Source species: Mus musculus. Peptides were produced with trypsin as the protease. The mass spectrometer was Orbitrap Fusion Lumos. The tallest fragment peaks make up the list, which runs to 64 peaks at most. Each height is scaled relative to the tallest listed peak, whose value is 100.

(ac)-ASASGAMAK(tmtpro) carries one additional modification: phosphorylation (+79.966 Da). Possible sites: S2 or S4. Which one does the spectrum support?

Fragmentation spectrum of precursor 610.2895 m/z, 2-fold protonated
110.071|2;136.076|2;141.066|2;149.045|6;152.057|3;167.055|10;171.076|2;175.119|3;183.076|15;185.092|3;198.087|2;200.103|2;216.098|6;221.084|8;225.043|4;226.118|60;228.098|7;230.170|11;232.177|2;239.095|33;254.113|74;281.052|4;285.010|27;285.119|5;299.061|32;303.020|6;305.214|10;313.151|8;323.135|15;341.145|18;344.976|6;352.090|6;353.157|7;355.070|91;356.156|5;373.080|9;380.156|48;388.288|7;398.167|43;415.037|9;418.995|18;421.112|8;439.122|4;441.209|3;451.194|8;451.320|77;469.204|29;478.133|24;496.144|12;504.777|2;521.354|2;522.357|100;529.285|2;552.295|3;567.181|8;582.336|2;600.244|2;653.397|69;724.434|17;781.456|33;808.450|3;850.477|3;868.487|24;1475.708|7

Assigned site S2: (ac)-AS(ph)ASGAMAK(tmtpro). For b2 at 281.052, b3 at 352.090 and y6 at 868.487, S2 gives a match and placement on S4 gives none.

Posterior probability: 99%
Fragment matches:
y1 451.320
y2 522.357
y3 653.397
y4 724.434
y5 781.456
y6 868.487
b2 281.052
b3 352.090
b4 439.122
b5 496.144
b6 567.181
y6-H2O 850.477
y8-H3PO4 2+ 504.777
b2-H3PO4 183.076
b3-H3PO4 254.113
b4-H3PO4 341.145
b4-H2O 421.112
b5-H3PO4 398.167
b5-H2O 478.133
b6-H3PO4 469.204
b7-H3PO4 600.244
int. ASG-H2O 198.087
int. ASG 216.098
tag ion 305.214